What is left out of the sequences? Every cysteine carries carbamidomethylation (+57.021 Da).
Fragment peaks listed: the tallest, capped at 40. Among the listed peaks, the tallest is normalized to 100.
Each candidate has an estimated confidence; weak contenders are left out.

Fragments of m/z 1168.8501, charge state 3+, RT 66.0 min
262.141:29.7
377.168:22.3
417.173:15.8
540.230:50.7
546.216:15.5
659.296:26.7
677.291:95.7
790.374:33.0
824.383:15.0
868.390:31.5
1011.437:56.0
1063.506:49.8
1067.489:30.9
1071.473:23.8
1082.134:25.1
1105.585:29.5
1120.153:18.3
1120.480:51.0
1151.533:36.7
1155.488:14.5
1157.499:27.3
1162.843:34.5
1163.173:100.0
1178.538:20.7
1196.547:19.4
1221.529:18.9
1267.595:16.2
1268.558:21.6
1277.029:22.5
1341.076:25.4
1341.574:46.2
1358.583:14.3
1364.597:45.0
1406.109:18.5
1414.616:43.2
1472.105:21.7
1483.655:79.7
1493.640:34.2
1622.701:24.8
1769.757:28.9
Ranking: {"FGTEELFKDEATDGGGDNKEGEDSSVIHYDDK": 0.99}
Modifications: none; Formula: C148H218N38O61; Theoretical neutral mass: 3503.5125 Da; Precursor error: +4.6 ppm; Explained intensity: 78%; From protein: Chromodomain-helicase-DNA-binding protein 4 (CHD4, Q14839); Residues: 1221-1252; Measured neutral mass: 3503.528 Da; Residues whose order the peaks leave open: F1-F7, T12-D13, G14-D17, N18-K19, G21-E22, S24-V26, D31-K32
Explained peaks:
262.141:29.7 = y(2)
377.168:22.3 = y(3)
417.173:15.8 = b(4)-H2O
540.230:50.7 = y(4)
546.216:15.5 = b(5)-H2O
659.296:26.7 = b(6)-H2O
677.291:95.7 = y(5)
790.374:33.0 = y(6)
824.383:15.0 = b(7)
868.390:31.5 = y(15)++
1011.437:56.0 = y(19)++
1063.506:49.8 = y(9)
1067.489:30.9 = b(9)
1071.473:23.8 = ?
1082.134:25.1 = ?
1105.585:29.5 = ?
1120.153:18.3 = ?
1120.480:51.0 = ?
1151.533:36.7 = ?
1155.488:14.5 = b(22)-NH3++
1157.499:27.3 = ?
1162.843:34.5 = prec-H2O+++
1163.173:100.0 = prec-NH3+++
1178.538:20.7 = y(10)
1196.547:19.4 = b(10)
1221.529:18.9 = b(23)++
1267.595:16.2 = b(11)
1268.558:21.6 = ?
1277.029:22.5 = y(24)++
1341.076:25.4 = y(25)++
1341.574:46.2 = y(25)++ isotope
1358.583:14.3 = ?
1364.597:45.0 = y(12)
1406.109:18.5 = b(27)-NH3++
1414.616:43.2 = b(27)++
1472.105:21.7 = ?
1483.655:79.7 = b(13)
1493.640:34.2 = y(13)
1622.701:24.8 = ?
1769.757:28.9 = b(17)

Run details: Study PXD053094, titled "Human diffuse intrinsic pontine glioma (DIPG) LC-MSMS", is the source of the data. Organism(s): Homo sapiens. Experimental condition: material: anti-Flag immunoprecipitate from whole-cell lysate; extract: Flag affinity pull-down, SDS-PAGE gel bands. Proteins were cut into peptides with trypsin. MS/MS on Q Exactive HF, fragmentation by HCD.